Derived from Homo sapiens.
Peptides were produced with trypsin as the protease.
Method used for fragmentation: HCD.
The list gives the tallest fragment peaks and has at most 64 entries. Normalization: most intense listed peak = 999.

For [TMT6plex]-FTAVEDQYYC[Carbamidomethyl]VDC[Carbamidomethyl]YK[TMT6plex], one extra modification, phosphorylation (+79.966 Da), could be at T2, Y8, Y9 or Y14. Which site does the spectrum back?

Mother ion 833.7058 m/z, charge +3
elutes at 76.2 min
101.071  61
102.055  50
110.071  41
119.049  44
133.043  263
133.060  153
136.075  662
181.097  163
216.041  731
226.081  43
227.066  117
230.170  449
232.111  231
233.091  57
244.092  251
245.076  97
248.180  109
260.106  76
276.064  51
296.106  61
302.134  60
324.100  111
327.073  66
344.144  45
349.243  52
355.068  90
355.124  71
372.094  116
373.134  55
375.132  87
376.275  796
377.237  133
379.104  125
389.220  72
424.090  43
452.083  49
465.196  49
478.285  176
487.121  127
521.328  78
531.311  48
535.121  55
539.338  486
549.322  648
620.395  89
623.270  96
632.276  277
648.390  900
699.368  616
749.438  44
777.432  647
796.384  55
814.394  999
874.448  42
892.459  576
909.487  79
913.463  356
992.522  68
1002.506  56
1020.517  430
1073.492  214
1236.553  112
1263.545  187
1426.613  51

With the modification at Y8, the peptide reads [TMT6plex]-FTAVEDQY[Phospho]YC[Carbamidomethyl]VDC[Carbamidomethyl]YK[TMT6plex]. Putting the modification on Y8 matches y7 at 1236.553 and b8 at 1263.545; putting it on Y9 does not. Placement on Y8 fits b3 at 549.322, b4 at 648.390 and b5 at 777.432; placement on T2 does not. y2 at 539.338, y3 at 699.368 and y4 at 814.394 can be explained by Y8 but not by Y14.

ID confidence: very strong, 99%
Peak annotations: 814.394 -> y4, 648.390 -> b4, 376.275 -> y1, 216.041 -> imm(Y(ph)), 136.075 -> imm(Y), 549.322 -> b3, 777.432 -> b5, 699.368 -> y3, 892.459 -> b6, 539.338 -> y2, 230.170 -> tag ion, 1020.517 -> b7, 913.463 -> y5, 133.043 -> imm(C(cam)), 244.092 -> DQ internal, 232.111 -> C[Carbamidomethyl]V-CO internal, 1073.492 -> y6, 1263.545 -> b8, 478.285 -> b2, 377.237 -> b1, 487.121 -> DQY[Phospho] internal, 227.066 -> ED-H2O internal, 372.094 -> QY[Phospho] internal, 1236.553 -> y7, 324.100 -> YC[Carbamidomethyl] internal, 245.076 -> ED internal, 620.395 -> a4, 375.132 -> C[Carbamidomethyl]VD internal, 521.328 -> a3, 260.106 -> C[Carbamidomethyl]V internal, 355.124 -> EDQ-H2O internal, 992.522 -> a7, 101.071 -> imm(Q), 296.106 -> YC[Carbamidomethyl]-CO internal, 1002.506 -> b7-H2O, 373.134 -> EDQ internal, 796.384 -> y4-H2O, 349.243 -> a1, 1426.613 -> b9, 276.064 -> DC[Carbamidomethyl] internal, 102.055 -> imm(E), 531.311 -> b3-H2O, 344.144 -> VED internal, 749.438 -> a5, 874.448 -> b6-H2O